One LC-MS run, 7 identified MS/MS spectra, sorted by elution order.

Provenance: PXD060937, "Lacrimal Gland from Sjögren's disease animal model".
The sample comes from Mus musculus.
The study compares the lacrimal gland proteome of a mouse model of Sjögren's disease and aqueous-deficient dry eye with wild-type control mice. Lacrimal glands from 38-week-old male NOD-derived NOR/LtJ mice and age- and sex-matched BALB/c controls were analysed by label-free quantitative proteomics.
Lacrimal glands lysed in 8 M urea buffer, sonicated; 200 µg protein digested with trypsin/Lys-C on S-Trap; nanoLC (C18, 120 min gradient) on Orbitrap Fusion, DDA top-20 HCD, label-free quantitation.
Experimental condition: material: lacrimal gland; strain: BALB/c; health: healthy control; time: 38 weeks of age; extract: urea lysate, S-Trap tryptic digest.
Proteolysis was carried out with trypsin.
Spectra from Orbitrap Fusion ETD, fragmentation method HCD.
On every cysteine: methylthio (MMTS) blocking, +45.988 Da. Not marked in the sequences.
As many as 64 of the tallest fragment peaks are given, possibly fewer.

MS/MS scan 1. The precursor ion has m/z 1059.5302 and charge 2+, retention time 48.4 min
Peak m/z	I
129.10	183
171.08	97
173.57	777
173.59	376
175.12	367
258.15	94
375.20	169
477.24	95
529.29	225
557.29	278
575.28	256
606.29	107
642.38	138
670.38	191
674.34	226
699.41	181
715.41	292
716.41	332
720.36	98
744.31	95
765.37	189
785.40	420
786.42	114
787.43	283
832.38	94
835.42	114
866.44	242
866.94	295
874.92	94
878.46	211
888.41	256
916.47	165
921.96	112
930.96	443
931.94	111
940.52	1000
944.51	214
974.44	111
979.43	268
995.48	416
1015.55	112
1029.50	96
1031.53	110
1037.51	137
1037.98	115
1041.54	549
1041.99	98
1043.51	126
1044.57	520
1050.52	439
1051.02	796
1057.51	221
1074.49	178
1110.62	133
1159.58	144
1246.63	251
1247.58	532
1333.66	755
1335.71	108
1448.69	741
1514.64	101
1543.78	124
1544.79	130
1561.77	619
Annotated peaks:
- 175.12: y1
- 258.15: b2
- 375.20: y3
- 557.29: b5
- 575.28: y5
- 642.38: a6
- 670.38: b6
- 674.34: y6
- 785.40: b7
- 787.43: y7
- 866.44: y16++
- 866.94: y16++ isotope
- 916.47: y8
- 921.96: y17-H2O++
- 930.96: y17++
- 995.48: y18++
- 1044.57: y9
- 1050.52: precursor-H2O++
- 1051.02: precursor-NH3++
- 1074.49: b10
- 1159.58: y10
- 1246.63: y11
- 1333.66: y12
- 1448.69: y13
- 1543.78: b14
- 1544.79: b14 isotope
- 1561.77: y14
Ranking:
1. KEEGIIDSSDKEIVAEAER, 99%
Error: -1.4 ppm | Intensity explained: 52% | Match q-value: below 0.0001 | Neutral mass: 2117.046 Da

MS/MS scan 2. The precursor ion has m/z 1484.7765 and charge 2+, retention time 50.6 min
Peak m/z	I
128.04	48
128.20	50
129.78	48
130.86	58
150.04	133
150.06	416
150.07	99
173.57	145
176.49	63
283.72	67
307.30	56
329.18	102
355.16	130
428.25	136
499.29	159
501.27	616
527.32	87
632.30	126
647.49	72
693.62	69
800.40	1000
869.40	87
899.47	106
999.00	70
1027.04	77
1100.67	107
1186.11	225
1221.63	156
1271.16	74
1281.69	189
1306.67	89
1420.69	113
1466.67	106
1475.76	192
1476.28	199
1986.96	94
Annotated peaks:
- 329.18: internal-SAVA
- 428.25: b5
- 501.27: y4
- 527.32: b6
- 632.30: y5
- 800.40: y7
- 899.47: y8
- 1186.11: y23++
- 1221.63: y24++
- 1271.16: y25++
- 1281.69: y12
- 1306.67: y26++
- 1475.76: precursor-H2O++
- 1476.28: precursor-NH3++
Ranking:
1. VSAVAVAPTSVHSSVGHTPIATVPAMPQEK, 90%
Error: -3.5 ppm | Intensity explained: 59% | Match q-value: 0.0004 | Neutral mass: 2967.538 Da

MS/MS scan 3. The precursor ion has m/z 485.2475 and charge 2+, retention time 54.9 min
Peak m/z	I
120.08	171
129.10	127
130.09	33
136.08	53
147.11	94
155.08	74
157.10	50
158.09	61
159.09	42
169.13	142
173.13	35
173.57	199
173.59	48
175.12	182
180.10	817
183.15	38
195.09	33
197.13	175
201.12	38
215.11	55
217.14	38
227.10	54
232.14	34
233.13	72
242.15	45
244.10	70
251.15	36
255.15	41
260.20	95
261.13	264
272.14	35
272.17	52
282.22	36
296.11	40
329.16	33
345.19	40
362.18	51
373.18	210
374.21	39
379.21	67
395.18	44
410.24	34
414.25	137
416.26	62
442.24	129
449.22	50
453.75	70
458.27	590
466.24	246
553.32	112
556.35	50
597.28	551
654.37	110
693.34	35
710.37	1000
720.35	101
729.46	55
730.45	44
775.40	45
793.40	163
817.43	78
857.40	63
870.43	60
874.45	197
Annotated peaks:
- 120.08: immonium F
- 129.10: a2
- 130.09: y1-NH3
- 147.11: y1
- 157.10: b2
- 296.11: y2
- 395.18: y3
- 870.43: y8
Ranking:
1. VGAFTVVCK, 90%
Error: -2.0 ppm | Intensity explained: 8% | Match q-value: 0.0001 | Neutral mass: 968.480 Da

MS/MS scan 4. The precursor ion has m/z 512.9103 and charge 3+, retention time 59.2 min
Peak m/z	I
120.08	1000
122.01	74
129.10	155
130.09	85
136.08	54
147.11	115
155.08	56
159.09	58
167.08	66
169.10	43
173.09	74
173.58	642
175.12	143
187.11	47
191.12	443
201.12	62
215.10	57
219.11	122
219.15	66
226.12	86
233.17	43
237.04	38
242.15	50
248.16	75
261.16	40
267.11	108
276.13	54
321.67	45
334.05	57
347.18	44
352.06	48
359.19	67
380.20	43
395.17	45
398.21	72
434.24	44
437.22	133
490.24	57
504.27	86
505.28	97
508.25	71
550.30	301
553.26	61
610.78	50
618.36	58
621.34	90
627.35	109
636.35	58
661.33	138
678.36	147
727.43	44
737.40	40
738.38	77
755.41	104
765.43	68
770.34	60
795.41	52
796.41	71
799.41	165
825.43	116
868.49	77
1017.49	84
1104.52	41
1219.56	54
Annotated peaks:
- 120.08: immonium F
- 129.10: y1-H2O
- 130.09: y1-NH3
- 147.11: y1
- 191.12: a2
- 219.11: b2
- 248.16: y2
- 334.05: internal-DSC-H2O
- 352.06: internal-DSC
- 359.19: y3-H2O
- 508.25: internal-QLHE
- 627.35: y5
- 737.40: y6-H2O
- 738.38: y6-NH3
- 755.41: y6
- 868.49: y7
- 1017.49: y8
- 1104.52: y9
- 1219.56: y10
Ranking:
1. AFVDSCLQLHETK, 99%
Error: -1.4 ppm | Intensity explained: 41% | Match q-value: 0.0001 | Neutral mass: 1535.709 Da

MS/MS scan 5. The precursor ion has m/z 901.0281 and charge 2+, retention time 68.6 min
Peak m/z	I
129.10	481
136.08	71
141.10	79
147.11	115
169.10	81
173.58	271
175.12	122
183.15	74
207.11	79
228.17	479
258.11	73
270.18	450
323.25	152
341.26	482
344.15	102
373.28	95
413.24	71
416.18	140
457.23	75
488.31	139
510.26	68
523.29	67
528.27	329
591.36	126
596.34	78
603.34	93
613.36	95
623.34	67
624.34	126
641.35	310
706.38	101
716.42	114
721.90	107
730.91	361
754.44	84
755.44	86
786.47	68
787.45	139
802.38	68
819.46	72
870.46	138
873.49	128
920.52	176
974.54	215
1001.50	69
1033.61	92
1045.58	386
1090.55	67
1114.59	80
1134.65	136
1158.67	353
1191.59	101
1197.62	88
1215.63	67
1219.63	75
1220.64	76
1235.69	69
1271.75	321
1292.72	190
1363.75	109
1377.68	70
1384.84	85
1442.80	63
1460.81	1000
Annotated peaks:
- 129.10: y1-H2O
- 147.11: y1
- 228.17: b2
- 323.25: b3-H2O
- 341.26: b3
- 591.36: y5
- 706.38: y6
- 721.90: y14-H2O++
- 730.91: y14++
- 787.45: y15++
- 819.46: y7
- 920.52: y8
- 1033.61: y9
- 1134.65: y10
- 1235.69: y11
- 1292.72: y12
- 1363.75: y13
- 1442.80: y14-H2O
- 1460.81: y14
Ranking:
1. VKIPAGTTLTLDMLTVK, 99%
Error: -0.8 ppm | Intensity explained: 43% | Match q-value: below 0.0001 | Neutral mass: 1800.042 Da

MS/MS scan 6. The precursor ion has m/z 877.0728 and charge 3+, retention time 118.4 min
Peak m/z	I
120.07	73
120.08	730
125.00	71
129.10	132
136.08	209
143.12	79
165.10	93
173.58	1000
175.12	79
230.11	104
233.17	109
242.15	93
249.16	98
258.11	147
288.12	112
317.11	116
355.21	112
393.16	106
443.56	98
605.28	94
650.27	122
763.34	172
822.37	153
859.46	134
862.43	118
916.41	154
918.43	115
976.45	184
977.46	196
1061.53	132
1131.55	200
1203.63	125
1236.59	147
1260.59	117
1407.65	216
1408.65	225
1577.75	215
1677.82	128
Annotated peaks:
- 120.08: immonium F
- 129.10: y1-H2O
- 230.11: a2
- 242.15: internal-GIA
- 258.11: b2
- 317.11: internal-SDN
- 393.16: y3
- 650.27: y5
- 763.34: y6
- 862.43: y7
- 916.41: b9
- 976.45: y8
- 977.46: y8 isotope
- 1236.59: y10
Ranking:
1. QEGIATSDNFMQAFLNVLEQCPK, 90%
Error: -2.2 ppm | Intensity explained: 39% | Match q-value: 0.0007 | Neutral mass: 2628.197 Da

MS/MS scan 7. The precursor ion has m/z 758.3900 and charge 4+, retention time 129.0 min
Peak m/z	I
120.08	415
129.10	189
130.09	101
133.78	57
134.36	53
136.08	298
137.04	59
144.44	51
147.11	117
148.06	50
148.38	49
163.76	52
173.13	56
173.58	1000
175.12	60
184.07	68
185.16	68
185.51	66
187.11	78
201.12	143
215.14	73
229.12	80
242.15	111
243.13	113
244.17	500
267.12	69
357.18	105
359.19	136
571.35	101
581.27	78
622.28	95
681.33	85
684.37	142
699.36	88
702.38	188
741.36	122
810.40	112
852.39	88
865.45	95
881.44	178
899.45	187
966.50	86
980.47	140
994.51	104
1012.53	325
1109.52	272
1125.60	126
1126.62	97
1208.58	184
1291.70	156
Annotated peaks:
- 129.10: y1-H2O
- 130.09: y1-NH3
- 136.08: immonium Y
- 147.11: y1
- 201.12: internal-VE-CO
- 215.14: internal-EL-CO
- 229.12: internal-VE
- 242.15: internal-IQ
- 243.13: internal-EL
- 244.17: y2
- 357.18: internal-NLE
- 359.19: y3
- 571.35: y5
- 684.37: b12++
- 699.36: b6
- 702.38: y6
- 810.40: b7-H2O
- 865.45: y7
- 881.44: b8-H2O
- 899.45: b8
- 980.47: y8
- 994.51: b9-H2O
- 1012.53: b9
- 1109.52: y9
- 1125.60: b10
- 1208.58: y10
Ranking:
1. EAQKELEALIQNLENVVEDYMLVDPK, 99%
Error: +1.4 ppm | Intensity explained: 58% | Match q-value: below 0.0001 | Neutral mass: 3029.531 Da